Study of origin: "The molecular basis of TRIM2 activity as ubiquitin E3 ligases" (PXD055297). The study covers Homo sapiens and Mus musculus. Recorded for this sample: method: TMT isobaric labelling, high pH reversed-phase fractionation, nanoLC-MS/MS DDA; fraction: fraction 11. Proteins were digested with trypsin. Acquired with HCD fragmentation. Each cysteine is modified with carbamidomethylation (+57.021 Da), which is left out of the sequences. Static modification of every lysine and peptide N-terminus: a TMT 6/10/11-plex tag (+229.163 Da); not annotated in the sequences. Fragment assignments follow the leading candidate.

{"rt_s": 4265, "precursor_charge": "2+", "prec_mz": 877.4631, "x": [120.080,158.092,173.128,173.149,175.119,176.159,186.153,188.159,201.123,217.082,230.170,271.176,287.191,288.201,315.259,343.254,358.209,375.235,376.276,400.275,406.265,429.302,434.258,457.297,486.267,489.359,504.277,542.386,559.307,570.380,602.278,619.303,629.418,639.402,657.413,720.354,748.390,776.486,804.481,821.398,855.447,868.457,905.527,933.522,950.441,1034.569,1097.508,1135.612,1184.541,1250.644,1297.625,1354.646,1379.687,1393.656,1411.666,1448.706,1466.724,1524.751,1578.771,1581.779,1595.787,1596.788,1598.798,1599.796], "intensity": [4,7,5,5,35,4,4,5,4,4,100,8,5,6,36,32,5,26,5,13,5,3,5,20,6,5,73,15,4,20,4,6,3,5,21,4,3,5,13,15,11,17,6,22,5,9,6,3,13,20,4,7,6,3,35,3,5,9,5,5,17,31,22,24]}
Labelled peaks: 120.080 is imm. F | 158.092 is y1-17 | 173.128 is int(LS-28) | 175.119 is y1 | 201.123 is int(LS) | 217.082 is int(TD) | 230.170 is cleaved tag | 271.176 is y2-17 | 288.201 is y2 | 315.259 is a1 | 343.254 is b1 | 358.209 is y3-17 | 375.235 is y3 | 400.275 is b2 | 429.302 is a3 | 457.297 is b3 | 486.267 is y4-18 | 504.277 is y4 | 542.386 is a4 | 570.380 is b4 | 602.278 is y5-17 | 619.303 is y5 | 629.418 is a5 | 639.402 is b5-18 | 657.413 is b5 | 720.354 is y6 | 776.486 is a6 | 804.481 is b6 | 821.398 is y7 | 868.457 is precursor-18^2 | 905.527 is a7 | 933.522 is b7 | 950.441 is y8 | 1034.569 is b8 | 1097.508 is y9 | 1135.612 is b9 | 1184.541 is y10 | 1250.644 is b10 | 1297.625 is y11 | 1354.646 is y12 | 1379.687 is b11 | 1393.656 is y13-18 | 1411.666 is y13 | 1448.706 is b12-18 | 1466.724 is b12
Proposed peptide: IGGLSFETTDESLR (0.99)
Calculated mass: 1752.9097 Da | Explained intensity: 79% | Bond coverage: 13 of 13 | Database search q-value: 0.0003 | Cleavage: one end was not made by the enzyme | Stretches of unproven order: none